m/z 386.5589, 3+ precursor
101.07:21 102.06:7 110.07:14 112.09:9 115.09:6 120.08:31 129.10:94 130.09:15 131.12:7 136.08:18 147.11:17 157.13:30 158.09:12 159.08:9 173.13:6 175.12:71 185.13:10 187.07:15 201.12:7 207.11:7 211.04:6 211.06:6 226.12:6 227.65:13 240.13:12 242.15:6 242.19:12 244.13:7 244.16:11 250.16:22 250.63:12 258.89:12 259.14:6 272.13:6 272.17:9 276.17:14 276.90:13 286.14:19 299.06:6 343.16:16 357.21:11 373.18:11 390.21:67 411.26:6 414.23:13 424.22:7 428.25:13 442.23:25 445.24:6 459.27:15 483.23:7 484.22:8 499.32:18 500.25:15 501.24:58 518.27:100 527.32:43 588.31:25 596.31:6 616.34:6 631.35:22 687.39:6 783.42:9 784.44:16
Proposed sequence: LKDAVIQNTR
Confidence: 98%
Other possibilities: -
Elemental formula: C49H88N16O16
Calculated mass: 1156.6564 Da
Intensity explained: 53%
Taxon: Mus musculus
Neutral mass: 1156.655 Da
Explained peaks: 175.12 = y1; 276.17 = y2; 390.21 = y3; 518.27 = y4; 631.35 = y5; 242.19 = b2; 357.21 = b3; 428.25 = b4; 527.32 = b5; 158.09 = y1-NH3; 259.14 = y2-NH3; 373.18 = y3-NH3; 500.25 = y4-H2O; 501.24 = y4-NH3; 250.63 = y4-H2O^2; 784.44 = y7-NH3; 499.32 = a5; 159.08 = internal-DA-CO; 187.07 = internal-DA; 242.15 = internal-IQ; 244.13 = internal-KD; 286.14 = internal-DAV; 414.23 = internal-KDAV; 101.07 = imm Q; 112.09 = imm R-NH3

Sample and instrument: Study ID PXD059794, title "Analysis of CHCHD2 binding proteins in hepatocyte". Organism of origin: Mus musculus. Sample details: material: primary hepatocytes; genotype: overexpression of human CHCHD2 (adenovirus); extract: co-immunoprecipitation eluate. enzyme=trypsin. Run on Q Exactive HF.